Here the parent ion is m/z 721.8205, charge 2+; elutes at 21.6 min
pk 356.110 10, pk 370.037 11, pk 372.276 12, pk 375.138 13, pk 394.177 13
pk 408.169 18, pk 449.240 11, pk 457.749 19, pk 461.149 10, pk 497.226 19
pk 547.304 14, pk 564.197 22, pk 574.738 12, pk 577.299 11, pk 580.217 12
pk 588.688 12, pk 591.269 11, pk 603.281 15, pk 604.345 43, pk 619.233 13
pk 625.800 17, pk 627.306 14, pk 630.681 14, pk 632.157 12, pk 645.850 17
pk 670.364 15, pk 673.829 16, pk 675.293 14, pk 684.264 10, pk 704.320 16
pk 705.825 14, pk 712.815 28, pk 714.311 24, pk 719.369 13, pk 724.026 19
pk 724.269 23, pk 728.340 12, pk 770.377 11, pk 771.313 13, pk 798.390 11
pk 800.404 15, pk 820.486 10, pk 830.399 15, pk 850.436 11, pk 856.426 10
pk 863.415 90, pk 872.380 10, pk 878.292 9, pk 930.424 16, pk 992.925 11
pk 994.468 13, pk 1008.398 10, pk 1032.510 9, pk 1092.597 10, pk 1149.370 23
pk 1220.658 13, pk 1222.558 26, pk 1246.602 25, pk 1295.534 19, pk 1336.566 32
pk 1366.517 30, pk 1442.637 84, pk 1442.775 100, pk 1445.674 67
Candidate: GYNGGMGSN[+0.9840]GLTSAR
Confidence: 75%
Other candidates: other (confidence 25%)
Precursor neutral mass: 1441.626 Da
Peaks accounted for: 580.217: b6, 604.345: y6, 619.233: b7-H2O, 712.815: precursor-H2O++, 719.369: y7, 724.269: b8, 863.415: y9, 994.468: y10, 1222.558: y13, 1442.637: precursor

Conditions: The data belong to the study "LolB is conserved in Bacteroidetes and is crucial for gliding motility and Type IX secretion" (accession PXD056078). The sample was obtained from Flavobacterium johnsoniae. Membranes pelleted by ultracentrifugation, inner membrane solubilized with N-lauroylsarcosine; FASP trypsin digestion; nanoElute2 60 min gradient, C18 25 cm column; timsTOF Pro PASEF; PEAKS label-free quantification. Protease used: trypsin. Mass spectrometer used: timsTOF Pro.